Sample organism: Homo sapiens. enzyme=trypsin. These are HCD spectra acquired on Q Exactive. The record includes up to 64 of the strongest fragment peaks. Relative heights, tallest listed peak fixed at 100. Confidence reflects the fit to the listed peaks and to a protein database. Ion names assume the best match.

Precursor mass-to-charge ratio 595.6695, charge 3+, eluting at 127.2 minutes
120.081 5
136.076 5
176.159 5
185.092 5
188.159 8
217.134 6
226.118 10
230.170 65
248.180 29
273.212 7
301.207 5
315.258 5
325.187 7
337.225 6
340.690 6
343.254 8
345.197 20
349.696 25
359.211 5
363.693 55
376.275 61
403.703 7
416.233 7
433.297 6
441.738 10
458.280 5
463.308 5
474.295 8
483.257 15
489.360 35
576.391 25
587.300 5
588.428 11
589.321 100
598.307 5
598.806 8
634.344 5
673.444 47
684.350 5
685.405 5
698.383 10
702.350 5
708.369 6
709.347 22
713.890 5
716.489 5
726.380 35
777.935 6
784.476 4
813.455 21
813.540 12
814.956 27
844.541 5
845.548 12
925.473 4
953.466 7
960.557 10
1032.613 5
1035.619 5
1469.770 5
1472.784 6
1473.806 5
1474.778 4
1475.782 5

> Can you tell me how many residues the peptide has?
12 residues in total.

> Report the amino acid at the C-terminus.
K (lysine).

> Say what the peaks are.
{"376.275": "y1", "489.360": "y2", "576.391": "y3", "673.444": "y4", "337.225": "y4++", "960.557": "y7", "343.254": "b1", "474.295": "b2", "589.321": "b3", "726.380": "b4", "363.693": "b4++", "441.738": "b6++", "784.476": "y5-H2O", "708.369": "b4-H2O", "483.257": "b7-H2O++", "315.258": "a1", "698.383": "a4", "185.092": "int(PS)", "230.170": "whole tag"}

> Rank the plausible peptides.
{"[TMT6plex]-LMDHVGTEPSIK[TMT6plex]": 0.99}

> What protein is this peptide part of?
Dolichyl-diphosphooligosaccharide--protein glycosyltransferase subunit 2 (RPN2, P04844), residues 218 to 229.

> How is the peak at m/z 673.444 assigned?
m/z 673.444 corresponds to y4, i.e. the last 4 residues (PSIK), charge 1+.